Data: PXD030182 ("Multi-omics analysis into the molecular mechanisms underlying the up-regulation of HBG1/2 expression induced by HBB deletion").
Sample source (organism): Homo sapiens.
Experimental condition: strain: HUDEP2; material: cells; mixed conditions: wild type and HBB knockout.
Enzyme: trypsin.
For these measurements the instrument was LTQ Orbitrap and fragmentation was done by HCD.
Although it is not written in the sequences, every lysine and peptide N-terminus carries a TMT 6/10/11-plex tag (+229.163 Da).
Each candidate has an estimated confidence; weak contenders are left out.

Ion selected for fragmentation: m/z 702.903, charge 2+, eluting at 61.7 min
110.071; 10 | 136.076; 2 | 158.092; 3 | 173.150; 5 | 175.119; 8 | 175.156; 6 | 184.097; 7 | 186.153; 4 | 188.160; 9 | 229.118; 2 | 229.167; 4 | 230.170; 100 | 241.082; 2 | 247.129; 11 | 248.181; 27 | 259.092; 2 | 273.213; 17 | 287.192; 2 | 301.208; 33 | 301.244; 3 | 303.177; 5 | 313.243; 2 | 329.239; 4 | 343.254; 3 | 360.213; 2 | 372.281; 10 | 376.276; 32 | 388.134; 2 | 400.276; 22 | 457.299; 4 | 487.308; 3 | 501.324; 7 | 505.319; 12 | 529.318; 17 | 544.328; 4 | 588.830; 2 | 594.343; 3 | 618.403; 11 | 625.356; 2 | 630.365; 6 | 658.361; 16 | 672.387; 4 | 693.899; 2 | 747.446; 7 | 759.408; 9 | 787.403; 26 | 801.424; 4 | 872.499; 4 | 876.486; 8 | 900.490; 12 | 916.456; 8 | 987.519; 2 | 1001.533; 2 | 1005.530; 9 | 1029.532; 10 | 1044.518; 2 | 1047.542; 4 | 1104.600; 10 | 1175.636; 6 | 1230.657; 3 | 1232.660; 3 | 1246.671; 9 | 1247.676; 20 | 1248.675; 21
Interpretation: AVEEELEK
Confidence in the match: firm, 99%
Chemical formula: C56[13C]8H107N11[15N]2O21
Calculated monoisotopic mass: 1403.7914 Da
Bond coverage: 7 of 7
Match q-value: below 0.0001
Precursor neutral mass: 1403.791 Da
Stretches of unproven order: none
Peak identities:
376.276,y1
505.319,y2
618.403,y3
747.446,y4
876.486,y5
1005.530,y6
1104.600,y7
301.208,b1
400.276,b2
529.318,b3
658.361,b4
787.403,b5
900.490,b6
1029.532,b7
487.308,y2-H2O
987.519,y6-H2O
273.213,a1
372.281,a2
501.324,a3
630.365,a4
759.408,a5
872.499,a6
1001.533,a7
693.899,precursor-H2O(2+)
229.118,internal-VE
241.082,internal-EE-H2O
259.092,internal-EE
388.134,internal-EEE
230.170,intact tag